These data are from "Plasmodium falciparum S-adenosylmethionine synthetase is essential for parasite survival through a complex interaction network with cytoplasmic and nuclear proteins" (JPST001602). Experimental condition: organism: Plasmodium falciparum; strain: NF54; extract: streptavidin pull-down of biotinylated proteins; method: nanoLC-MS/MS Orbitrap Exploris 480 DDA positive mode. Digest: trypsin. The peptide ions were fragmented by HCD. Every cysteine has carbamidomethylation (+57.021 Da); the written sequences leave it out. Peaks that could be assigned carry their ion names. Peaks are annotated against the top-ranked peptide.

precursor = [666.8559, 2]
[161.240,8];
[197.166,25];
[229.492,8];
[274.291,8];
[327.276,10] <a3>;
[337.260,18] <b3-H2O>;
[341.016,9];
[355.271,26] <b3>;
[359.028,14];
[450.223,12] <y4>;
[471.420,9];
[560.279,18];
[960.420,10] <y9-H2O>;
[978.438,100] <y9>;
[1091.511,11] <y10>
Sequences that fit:
  KLIPNTSESESK (good)
Chemical formula: C56H97N15O22
Calculated mass: 1331.6933 Da
Intensity explained: 65%
Observed mass: 1331.697 Da
Order not shown by the fragments: K1-L2, P4-E8, S9-K12